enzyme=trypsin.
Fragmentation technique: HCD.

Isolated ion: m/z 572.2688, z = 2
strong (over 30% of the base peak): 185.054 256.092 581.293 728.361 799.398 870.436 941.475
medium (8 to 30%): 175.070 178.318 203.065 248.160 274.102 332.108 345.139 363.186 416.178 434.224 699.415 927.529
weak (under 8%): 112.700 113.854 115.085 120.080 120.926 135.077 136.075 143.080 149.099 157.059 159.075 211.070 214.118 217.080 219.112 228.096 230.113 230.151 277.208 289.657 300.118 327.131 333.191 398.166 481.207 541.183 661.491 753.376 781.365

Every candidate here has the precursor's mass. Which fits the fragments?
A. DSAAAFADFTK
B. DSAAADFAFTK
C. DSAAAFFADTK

Option C.

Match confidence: very high
Marked peaks: 799.398 (y7) | 256.092 (b3-H2O) | 870.436 (y8) | 728.361 (y6) | 185.054 (b2-H2O) | 581.293 (y5) | 941.475 (y9) | 274.102 (b3) | 345.139 (b4) | 175.070 (a2) | 248.160 (y2) | 203.065 (b2) | 434.224 (y4) | 416.178 (b5) | 363.186 (y3) | 217.080 (internal-DT) | 143.080 (internal-AA) | 398.166 (b5-H2O) | 327.131 (b4-H2O) | 120.080 (immonium F) | 214.118 (internal-AAA) | 230.113 (internal-SAA) | 115.085 (internal-AA-CO) | 219.112 (internal-AF) | 481.207 (internal-FFAD) | 230.151 (y2-H2O) | 159.075 (internal-SA)